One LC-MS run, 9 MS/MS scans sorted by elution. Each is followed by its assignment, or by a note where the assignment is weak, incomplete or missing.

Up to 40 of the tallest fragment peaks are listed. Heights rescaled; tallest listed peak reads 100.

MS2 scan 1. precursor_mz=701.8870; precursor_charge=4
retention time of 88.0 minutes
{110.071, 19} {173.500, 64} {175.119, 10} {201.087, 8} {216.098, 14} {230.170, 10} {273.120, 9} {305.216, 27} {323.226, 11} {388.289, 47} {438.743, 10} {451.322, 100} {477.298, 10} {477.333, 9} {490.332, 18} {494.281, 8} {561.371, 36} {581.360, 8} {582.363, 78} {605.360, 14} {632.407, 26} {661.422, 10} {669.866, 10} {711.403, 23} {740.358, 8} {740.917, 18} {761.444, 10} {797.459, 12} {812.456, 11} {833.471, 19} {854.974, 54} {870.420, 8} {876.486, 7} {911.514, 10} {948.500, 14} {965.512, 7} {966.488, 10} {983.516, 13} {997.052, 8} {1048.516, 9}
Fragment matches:
| m/z | ion |
|---|---|
| 201.09 | int(AE) |
| 216.10 | int(NT) |
| 273.12 | int(GNT) |
| 305.22 | tag ion |
| 438.74 | b6^2 |
| 451.32 | y1 |
| 490.33 | b2 |
| 494.28 | b9^3 |
| 561.37 | b3 |
| 582.36 | y2 |
| 605.36 | int(GDK(+304.21)) |
| 632.41 | b4 |
| 661.42 | int(DK(+304.21)L) |
| 711.40 | y3 |
| 740.92 | b9^2 |
| 761.44 | b5 |
| 797.46 | b10^2 |
| 812.46 | y4 |
| 854.97 | b11^2 |
| 876.49 | b6 |
| 911.51 | b12^2 |
| 965.51 | y6-H2O |
| 966.49 | y6-NH3 |
| 983.52 | y6 |
| 997.05 | b14^2 |
| 1048.52 | b8 |
Top hit: K(+304.21)GAAEDGDK(+304.21)LDIGNTEMK(+304.21)
Probability: 90%
Other contenders: (+304.21)-KGAAEDGDK(+304.21)LDIGNTEMK(+304.21), probability 5%
The doubt is over which residue is modified.
Matched intensity: 69% | Backbone bonds with an ion: 14 of 17 | Protein: B-cell receptor-associated protein 31 (Bcap31, Q61335)

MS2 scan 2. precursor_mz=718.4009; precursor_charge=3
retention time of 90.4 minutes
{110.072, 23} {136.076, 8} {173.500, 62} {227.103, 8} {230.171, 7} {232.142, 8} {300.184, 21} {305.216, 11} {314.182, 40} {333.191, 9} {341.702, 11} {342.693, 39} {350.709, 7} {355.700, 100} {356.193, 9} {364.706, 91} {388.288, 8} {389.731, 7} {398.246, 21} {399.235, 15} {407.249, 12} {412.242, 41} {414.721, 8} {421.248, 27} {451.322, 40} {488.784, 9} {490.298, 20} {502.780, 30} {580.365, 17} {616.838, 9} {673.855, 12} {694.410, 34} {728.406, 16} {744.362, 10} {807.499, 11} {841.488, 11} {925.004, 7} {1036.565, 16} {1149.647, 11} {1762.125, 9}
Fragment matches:
| m/z | ion |
|---|---|
| 110.07 | Imm-H |
| 136.08 | Imm-Y |
| 305.22 | tag ion |
| 314.18 | b3^2 |
| 355.70 | b4-H2O^2 |
| 356.19 | b4-NH3^2 |
| 364.71 | b4^2 |
| 412.24 | b5-H2O^2 |
| 421.25 | b5^2 |
| 451.32 | y1 |
| 490.30 | b2 |
| 502.78 | b6^2 |
| 580.37 | y2 |
| 616.84 | b8^2 |
| 673.86 | b9^2 |
| 694.41 | y3 |
| 728.41 | b4 |
| 807.50 | y4 |
| 841.49 | b5 |
| 1036.57 | y6 |
| 1149.65 | y7 |
Top hit: (+304.21)-ANHTIYIN(+0.98)NLNEK(+304.21)
Probability: 90%
Other contenders: (+304.21)-ANHTIYINN(+0.98)LNEK(+304.21), probability 10%
The doubt is over which residue is modified.
Matched intensity: 67% | Backbone bonds with an ion: 11 of 12 | Protein: U1 small nuclear ribonucleoprotein A (Snrpa, Q62189)

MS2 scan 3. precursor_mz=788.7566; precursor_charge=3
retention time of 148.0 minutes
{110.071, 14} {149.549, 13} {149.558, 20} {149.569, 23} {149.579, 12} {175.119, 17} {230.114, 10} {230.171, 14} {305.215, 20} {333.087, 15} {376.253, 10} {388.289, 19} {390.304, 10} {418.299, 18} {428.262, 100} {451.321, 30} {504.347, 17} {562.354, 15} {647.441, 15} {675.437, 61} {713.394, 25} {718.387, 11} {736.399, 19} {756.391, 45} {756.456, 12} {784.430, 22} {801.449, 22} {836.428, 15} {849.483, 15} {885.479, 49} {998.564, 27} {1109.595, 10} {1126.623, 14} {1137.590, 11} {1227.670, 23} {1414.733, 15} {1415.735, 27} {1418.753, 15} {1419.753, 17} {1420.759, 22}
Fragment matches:
| m/z | ion |
|---|---|
| 175.12 | y1 |
| 230.11 | int(TAG) |
| 305.22 | tag ion |
| 333.09 | int(C(+57.02)GD) |
| 428.26 | y4 |
| 504.35 | b2 |
| 713.39 | y7 |
| 784.43 | y8 |
| 836.43 | b5 |
| 885.48 | y9 |
| 998.56 | y10 |
| 1109.60 | y11-NH3 |
| 1126.62 | y11 |
| 1137.59 | b8 |
| 1227.67 | y12 |
Top hit: K(+304.21)AC(+57.02)GDSTLTQITAGLDPVGR
Probability: 70%
Other contenders: (+304.21)-KAC(+57.02)GDSTLTQITAGLDPVGR, probability 25%
The doubt is over which residue is modified.
Protein: Guanine nucleotide-binding protein G(I)/G(S)/G(T) subunit beta-2 (Gnb2, P62880)

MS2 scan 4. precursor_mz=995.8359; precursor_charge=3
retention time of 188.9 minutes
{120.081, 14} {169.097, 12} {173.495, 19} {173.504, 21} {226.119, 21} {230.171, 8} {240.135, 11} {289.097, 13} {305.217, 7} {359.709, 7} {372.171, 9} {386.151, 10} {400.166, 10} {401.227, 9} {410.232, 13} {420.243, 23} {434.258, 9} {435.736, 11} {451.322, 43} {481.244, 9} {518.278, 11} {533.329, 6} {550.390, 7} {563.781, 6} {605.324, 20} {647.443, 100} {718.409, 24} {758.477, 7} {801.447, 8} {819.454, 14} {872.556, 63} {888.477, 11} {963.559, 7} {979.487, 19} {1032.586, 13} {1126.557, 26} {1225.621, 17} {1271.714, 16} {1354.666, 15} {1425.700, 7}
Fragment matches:
| m/z | ion |
|---|---|
| 120.08 | Imm-F |
| 169.10 | int(PA) |
| 226.12 | int(QP) |
| 240.14 | int(PAA) |
| 289.10 | int(C(+57.02)Q) |
| 305.22 | tag ion |
| 386.15 | int(C(+57.02)QP) |
| 400.17 | int(PAAC(+57.02)) |
| 420.24 | b1 |
| 451.32 | y1 |
| 550.39 | y2 |
| 605.32 | b3 |
| 647.44 | y3 |
| 718.41 | b4 |
| 758.48 | y4-NH3 |
| 801.45 | b5-H2O |
| 819.45 | b5 |
| 872.56 | y5 |
| 979.49 | b6 |
| 1032.59 | y6 |
| 1126.56 | b7 |
| 1225.62 | b8 |
| 1271.71 | y9 |
| 1354.67 | b9 |
| 1425.70 | b10 |
Top hit: (+304.21)-N(+0.98)GQITC(+57.02)FVEAC(+57.02)QPAAC(+57.02)PQPVK(+304.21) at M+1
Probability: 90%
Matched intensity: 77% | Backbone bonds with an ion: 15 of 20 | Protein: Peroxidasin homolog (Pxdn, Q3UQ28)

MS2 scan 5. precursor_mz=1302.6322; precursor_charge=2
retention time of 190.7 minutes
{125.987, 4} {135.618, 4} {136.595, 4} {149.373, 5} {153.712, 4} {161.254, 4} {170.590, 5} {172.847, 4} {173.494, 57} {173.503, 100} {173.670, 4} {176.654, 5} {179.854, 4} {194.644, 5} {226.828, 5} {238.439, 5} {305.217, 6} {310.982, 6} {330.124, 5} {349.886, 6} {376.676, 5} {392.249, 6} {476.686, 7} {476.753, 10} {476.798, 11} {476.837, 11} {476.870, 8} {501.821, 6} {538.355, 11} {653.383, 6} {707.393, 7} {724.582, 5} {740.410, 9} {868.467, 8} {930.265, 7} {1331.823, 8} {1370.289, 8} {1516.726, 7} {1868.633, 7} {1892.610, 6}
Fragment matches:
| m/z | ion |
|---|---|
| 305.22 | tag ion |
| 392.25 | b1 |
| 538.36 | y2 |
| 653.38 | y3 |
| 707.39 | b4 |
| 740.41 | y4 |
| 868.47 | y5 |
Top hit: (+304.21)-SVTDC(+57.02)TSNFC(+57.02)LFQSN(+0.98)SK(+304.21)
Probability: 90%
Matched intensity: 13% | Backbone bonds with an ion: 6 of 16 | Protein: Serotransferrin (TF, Q29443)

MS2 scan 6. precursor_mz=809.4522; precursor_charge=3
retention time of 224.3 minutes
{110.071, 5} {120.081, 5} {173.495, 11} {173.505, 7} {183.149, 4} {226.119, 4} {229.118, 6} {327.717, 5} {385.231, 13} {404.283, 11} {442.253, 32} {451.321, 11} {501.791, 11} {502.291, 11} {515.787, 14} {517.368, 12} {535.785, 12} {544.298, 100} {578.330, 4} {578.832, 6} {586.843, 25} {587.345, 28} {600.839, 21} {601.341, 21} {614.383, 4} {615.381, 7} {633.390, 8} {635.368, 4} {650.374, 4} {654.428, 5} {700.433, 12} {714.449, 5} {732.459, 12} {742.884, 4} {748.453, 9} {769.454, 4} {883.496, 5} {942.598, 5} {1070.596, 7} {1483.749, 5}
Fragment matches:
| m/z | ion |
|---|---|
| 615.38 | b3-H2O |
| 633.39 | b3 |
| 714.45 | b4-H2O |
| 732.46 | b4 |
| 942.60 | b6 |
| 1070.60 | y10 |
| 1483.75 | y15 |
Top hit: (+304.21)-QLSVPIPGGSN(+0.98)GDVQQVGVIR at M+1
Probability: 60%
Other contenders: anything else, probability 40%

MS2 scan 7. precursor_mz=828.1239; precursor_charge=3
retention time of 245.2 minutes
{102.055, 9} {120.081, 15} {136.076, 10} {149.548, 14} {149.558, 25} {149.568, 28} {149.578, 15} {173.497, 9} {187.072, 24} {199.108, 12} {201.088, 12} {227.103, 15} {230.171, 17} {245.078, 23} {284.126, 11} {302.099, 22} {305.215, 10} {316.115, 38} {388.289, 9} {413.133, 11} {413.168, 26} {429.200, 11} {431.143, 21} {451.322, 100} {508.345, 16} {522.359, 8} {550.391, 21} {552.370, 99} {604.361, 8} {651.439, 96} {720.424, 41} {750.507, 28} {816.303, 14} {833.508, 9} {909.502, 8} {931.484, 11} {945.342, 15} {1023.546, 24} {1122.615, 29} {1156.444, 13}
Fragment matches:
| m/z | ion |
|---|---|
| 102.06 | Imm-E |
| 120.08 | Imm-F |
| 284.13 | int(PEG) |
| 305.22 | tag ion |
| 316.12 | int(EGE) |
| 413.17 | int(PEGE) |
| 429.20 | int(EGEL) |
| 451.32 | y1 |
| 508.35 | y2 |
| 720.42 | y4 |
| 833.51 | y5 |
| 909.50 | b5 |
| 1023.55 | b6 |
| 1122.62 | b7 |
Top hit: (+304.21)-QFSLENVPEGELLPDGK(+304.21) at M+2
Probability: 90%
Matched intensity: 37% | Backbone bonds with an ion: 7 of 16 | Protein: NEDD4-binding protein 1 (N4bp1, Q6A037)

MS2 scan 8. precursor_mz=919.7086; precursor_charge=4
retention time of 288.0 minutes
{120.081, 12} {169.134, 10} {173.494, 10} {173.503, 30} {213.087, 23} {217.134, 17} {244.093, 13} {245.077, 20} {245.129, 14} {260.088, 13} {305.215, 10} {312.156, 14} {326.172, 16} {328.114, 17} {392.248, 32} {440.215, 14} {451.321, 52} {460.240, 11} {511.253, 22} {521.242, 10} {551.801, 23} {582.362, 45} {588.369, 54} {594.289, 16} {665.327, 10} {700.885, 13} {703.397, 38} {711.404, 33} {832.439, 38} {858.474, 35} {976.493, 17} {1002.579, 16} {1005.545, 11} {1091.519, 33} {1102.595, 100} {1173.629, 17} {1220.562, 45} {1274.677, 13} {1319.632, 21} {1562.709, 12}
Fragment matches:
| m/z | ion |
|---|---|
| 120.08 | Imm-F |
| 217.13 | int(PF-CO) |
| 244.09 | int(QD) |
| 245.08 | int(DE) |
| 245.13 | int(PF) |
| 260.09 | int(SGD) |
| 305.22 | tag ion |
| 312.16 | int(PVD) |
| 326.17 | int(PVE) |
| 392.25 | b1 |
| 440.22 | int(PVEN) |
| 451.32 | y1 |
| 511.25 | int(PVENA) |
| 521.24 | int(PFFE) |
| 551.80 | y6^2 |
| 582.36 | y2 |
| 588.37 | b3 |
| 703.40 | b4 |
| 711.40 | y3 |
| 832.44 | b5 |
| 858.47 | y4 |
| 976.49 | b7 |
| 1005.55 | y5 |
| 1091.52 | b8 |
| 1102.60 | y6 |
| 1173.63 | y7 |
| 1220.56 | b9 |
| 1274.68 | y8 |
| 1319.63 | b10 |
| 1562.71 | b12 |
Top hit: (+304.21)-SPVDESGDEVQDP(+15.99)DVPVENATAPFFEMK(+304.21) at M+2
Probability: 45%
Other contenders: (+304.21)-SPVDESGDEVQDPDVP(+15.99)VENATAPFFEMK(+304.21) at M+2, probability 45%
The doubt is over which residue is modified.

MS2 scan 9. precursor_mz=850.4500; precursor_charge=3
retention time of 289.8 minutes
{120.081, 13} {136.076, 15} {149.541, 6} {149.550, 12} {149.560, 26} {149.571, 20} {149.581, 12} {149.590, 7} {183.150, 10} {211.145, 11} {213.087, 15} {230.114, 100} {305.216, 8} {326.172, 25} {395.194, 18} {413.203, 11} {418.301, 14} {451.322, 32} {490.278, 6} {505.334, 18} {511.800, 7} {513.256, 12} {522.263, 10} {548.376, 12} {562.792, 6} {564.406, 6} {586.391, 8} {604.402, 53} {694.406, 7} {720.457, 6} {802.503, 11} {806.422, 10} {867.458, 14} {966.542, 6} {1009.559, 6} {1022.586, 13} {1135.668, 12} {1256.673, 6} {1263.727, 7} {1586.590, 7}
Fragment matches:
| m/z | ion |
|---|---|
| 136.08 | Imm-Y |
| 183.15 | int(PL-CO) |
| 211.15 | int(PL) |
| 213.09 | y2-NH3 |
| 230.11 | y2 |
| 305.22 | tag ion |
| 326.17 | y3-NH3 |
| 413.20 | y4-NH3 |
| 418.30 | b1 |
| 505.33 | b2 |
| 586.39 | b3-H2O |
| 604.40 | b3 |
| 802.50 | b5 |
| 1022.59 | b7 |
| 1135.67 | b8 |
| 1263.73 | b9 |
Top hit: (+304.21)-LSVPTYGLQC(+57.02)TQAAPLDSIPN
Probability: 90%
Matched intensity: 55% | Backbone bonds with an ion: 8 of 20 | Protein: Fatty acid synthase (Fasn, P19096)

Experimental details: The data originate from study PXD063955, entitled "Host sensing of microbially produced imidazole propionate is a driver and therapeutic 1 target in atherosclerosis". Derived from Mus musculus. The protease used was trypsin. The instrument was Orbitrap Fusion, and the fragmentation method was HCD.